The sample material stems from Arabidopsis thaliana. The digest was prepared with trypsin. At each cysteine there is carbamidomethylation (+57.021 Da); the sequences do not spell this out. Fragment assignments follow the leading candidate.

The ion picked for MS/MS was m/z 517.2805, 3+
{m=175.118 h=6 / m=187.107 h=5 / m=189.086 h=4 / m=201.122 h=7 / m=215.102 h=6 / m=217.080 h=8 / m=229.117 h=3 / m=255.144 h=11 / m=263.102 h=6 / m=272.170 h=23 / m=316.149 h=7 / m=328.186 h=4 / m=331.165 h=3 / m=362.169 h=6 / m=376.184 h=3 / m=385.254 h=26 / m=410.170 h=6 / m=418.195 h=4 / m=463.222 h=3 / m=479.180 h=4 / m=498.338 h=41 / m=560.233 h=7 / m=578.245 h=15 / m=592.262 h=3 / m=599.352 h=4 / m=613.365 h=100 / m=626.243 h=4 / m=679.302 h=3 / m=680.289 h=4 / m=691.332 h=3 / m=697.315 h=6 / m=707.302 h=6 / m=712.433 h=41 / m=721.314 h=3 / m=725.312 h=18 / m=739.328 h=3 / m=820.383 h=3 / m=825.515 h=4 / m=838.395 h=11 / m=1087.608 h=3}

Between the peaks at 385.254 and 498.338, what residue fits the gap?
The gap amounts to 113.084; the matching residue is leucine or isoleucine (L/I) at residue mass 113.084.

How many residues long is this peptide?
A total of 13 residues.

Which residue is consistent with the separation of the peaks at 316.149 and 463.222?
The observed gap, 147.073, agrees with the residue mass of phenylalanine (F), 147.068.

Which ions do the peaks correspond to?
y1 (175.12), y2 (272.17), y3 (385.25), y4 (498.34), y5 (613.37), y6 (712.43), y7 (825.52), y9 (1087.61), b2 (217.08), b3 (316.15), b4 (463.22), b5 (578.25), b6 (725.31), b7 (838.40), y2-NH3 (255.14), b5-H2O (560.23), b6-H2O (707.30), b7-H2O (820.38), a2 (189.09), a6 (697.32), DV-CO internal (187.11), DI-CO internal (201.12), DV internal (215.10), DI internal (229.12), FD internal (263.10), LVD internal (328.19), DVF internal (362.17), DFL internal (376.18), FDF internal (410.17)

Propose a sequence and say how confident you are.
TDVFDFLVDIIPR
Confidence in the match: almost certain, 99%

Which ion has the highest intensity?
m/z 613.365 corresponds to y5, i.e. the last 5 residues (DIIPR), charge 1+.